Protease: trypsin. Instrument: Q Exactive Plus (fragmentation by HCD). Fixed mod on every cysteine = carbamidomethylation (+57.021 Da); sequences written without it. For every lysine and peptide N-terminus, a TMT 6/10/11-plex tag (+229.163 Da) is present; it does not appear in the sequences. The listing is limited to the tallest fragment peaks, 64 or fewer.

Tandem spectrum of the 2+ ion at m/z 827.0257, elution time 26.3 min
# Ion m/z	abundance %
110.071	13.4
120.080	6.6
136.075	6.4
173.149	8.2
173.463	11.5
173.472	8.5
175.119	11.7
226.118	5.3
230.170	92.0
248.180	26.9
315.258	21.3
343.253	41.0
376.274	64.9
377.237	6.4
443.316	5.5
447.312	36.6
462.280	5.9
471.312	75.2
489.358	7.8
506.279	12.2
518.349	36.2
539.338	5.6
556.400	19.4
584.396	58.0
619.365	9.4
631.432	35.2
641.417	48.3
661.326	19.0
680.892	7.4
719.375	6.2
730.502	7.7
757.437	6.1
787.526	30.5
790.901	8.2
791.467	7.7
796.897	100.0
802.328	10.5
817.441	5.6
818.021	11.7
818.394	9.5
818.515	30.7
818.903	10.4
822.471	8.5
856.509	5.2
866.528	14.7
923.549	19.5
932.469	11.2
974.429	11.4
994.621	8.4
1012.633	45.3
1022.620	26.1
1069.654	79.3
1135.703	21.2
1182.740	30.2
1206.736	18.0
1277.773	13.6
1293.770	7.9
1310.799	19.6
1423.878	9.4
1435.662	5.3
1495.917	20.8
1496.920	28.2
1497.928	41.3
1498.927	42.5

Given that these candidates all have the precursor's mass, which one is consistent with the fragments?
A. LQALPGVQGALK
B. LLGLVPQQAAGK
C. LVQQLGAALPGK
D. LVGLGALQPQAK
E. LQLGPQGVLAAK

E fits best. Totals of matched b and y ions: 7 for A, 4 for B, 4 for C, 6 for D and 20 for E.

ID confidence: 99%
Peak labels:
ion	m/z
y1+	376.27
y2+	447.31
y3+	518.35
y4+	631.43
y5+	730.50
y6+	787.53
y8+	1012.63
y9+	1069.65
y10+	1182.74
y11+	1310.80
b1+	343.25
b2+	471.31
b3+	584.40
b4+	641.42
b6+	866.53
b7+	923.55
b8+	1022.62
b9+	1135.70
b10+	1206.74
b11+	1277.77
y11-NH3+	1293.77
a1+	315.26
a2+	443.32
a3+	556.40
a8+	994.62
parent-H2O++	818.02
parent-NH3++	818.52
internal-PQ	226.12
tag ion	230.17